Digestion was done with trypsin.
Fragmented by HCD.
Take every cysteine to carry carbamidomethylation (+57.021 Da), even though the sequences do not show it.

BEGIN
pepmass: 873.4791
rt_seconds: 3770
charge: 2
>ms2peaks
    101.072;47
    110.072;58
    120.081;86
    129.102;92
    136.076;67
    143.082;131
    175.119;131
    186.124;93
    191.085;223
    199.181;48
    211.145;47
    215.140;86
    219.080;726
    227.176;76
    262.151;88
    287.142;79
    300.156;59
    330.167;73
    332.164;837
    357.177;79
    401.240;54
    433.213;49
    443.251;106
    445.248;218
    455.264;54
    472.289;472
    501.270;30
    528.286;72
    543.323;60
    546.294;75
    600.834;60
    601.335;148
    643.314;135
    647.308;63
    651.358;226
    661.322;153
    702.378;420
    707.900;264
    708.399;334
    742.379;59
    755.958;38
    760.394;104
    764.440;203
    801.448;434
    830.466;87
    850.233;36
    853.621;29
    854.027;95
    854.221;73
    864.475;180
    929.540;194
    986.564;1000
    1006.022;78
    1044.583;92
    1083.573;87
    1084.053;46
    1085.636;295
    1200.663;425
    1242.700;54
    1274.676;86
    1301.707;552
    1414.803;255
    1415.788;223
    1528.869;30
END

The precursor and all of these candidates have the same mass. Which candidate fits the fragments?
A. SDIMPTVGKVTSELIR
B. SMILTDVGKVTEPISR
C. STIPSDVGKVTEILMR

B, SMILTDVGKVTEPISR.

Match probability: 0.99
Interpreted peaks: y1 = 175.119, internal GK = 186.124, a2 = 191.085, internal IL-CO = 199.181, internal PI = 211.145, internal LT = 215.140, b2 = 219.080, internal IL = 227.176, y2 = 262.151, internal LTD = 330.167, b3 = 332.164, internal ILTD = 443.251, b4 = 445.248, y4-NH3 = 455.264, y4 = 472.289, b5-H2O = 528.286, y10^2 = 543.323, b5 = 546.294, y11^2 = 600.834, y5 = 601.335, b6-H2O = 643.314, y12^2 = 651.358, b6 = 661.322, y6 = 702.378, y13^2 = 707.900, y13^2+i = 708.399, b7-H2O = 742.379, b7 = 760.394, y14^2 = 764.440, y7 = 801.448, parent-H2O^2 = 864.475, y8 = 929.540, y9 = 986.564, b10 = 1044.583, y10 = 1085.636, y11 = 1200.663, b12 = 1274.676, y12 = 1301.707, y13 = 1414.803